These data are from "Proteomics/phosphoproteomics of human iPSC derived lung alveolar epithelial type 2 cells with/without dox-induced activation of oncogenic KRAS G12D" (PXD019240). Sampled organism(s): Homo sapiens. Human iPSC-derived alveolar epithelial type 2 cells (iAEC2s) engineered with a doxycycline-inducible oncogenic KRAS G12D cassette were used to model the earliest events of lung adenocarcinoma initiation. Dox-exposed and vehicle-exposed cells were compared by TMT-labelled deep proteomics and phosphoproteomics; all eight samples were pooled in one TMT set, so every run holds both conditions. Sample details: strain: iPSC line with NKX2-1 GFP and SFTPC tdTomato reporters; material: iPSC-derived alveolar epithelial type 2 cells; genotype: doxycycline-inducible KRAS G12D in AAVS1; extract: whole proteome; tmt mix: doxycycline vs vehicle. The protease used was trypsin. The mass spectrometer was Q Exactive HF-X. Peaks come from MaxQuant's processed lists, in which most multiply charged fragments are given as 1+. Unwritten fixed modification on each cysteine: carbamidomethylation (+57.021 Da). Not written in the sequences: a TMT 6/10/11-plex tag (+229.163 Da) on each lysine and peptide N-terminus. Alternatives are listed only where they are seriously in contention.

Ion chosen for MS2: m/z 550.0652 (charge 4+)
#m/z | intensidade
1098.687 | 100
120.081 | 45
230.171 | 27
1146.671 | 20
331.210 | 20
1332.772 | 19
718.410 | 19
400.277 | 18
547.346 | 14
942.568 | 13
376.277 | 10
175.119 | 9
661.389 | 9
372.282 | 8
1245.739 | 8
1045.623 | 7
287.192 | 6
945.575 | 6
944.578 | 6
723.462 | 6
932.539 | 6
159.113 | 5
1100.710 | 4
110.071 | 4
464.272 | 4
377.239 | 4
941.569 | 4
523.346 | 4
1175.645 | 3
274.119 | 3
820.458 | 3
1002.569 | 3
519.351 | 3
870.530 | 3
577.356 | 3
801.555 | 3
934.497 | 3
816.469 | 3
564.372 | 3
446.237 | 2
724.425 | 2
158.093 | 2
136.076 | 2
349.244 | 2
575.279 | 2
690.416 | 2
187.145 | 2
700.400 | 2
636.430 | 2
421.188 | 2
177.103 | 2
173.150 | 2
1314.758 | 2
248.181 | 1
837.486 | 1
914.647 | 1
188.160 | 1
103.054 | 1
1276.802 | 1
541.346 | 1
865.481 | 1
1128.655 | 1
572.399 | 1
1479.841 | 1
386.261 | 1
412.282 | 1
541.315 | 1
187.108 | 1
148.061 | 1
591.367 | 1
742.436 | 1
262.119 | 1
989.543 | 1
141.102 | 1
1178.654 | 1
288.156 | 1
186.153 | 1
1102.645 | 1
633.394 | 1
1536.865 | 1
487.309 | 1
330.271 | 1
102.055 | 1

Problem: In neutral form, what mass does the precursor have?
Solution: 2196.232 Da [(m/z − 1.00728) × 4].

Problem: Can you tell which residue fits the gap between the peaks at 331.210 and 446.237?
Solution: The observed gap, 115.027, agrees with the residue mass of aspartate (D), 115.027.

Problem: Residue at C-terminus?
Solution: R = arginine.

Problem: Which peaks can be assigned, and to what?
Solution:
y1+ 175.119
y3+ 331.210
y4+ 446.237
y5+ 575.279
y6+ 932.539
y7+ 1045.623
y8+ 1146.671
y9+ 1245.739
y10+ 1332.772
y11+ 1479.841
y12+ 1536.865
b1+ 287.192
b2+ 400.277
b3+ 547.346
b4+ 661.389
b5+ 718.410
b6+ 865.481
y1-NH3+ 158.093
y8-H2O+ 1128.655
y10-H2O+ 1314.758
b5-H2O+ 700.400
b7-H2O+ 934.497
a2+ 372.282
a3+ 519.351
a4+ 633.394
a5+ 690.416
a6+ 837.486
int SV-CO 159.113
int SV 187.108
int FN 262.119
int SVT 288.156
int KE 487.309
int TLK 572.399
immonium E 102.055
immonium F 120.081
tag ion 230.171

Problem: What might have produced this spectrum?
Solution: GIFNGFSVTLKEDGVR
Probability: 0.99

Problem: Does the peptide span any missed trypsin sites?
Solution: It contains 1, located after K11.

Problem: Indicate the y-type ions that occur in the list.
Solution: y1, y3, y4, y5, y6, y7, y8, y9, y10, y11 and y12.

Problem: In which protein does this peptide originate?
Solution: Solute carrier family 25 member 3 (SLC25A3, Q00325), residues 102 to 117.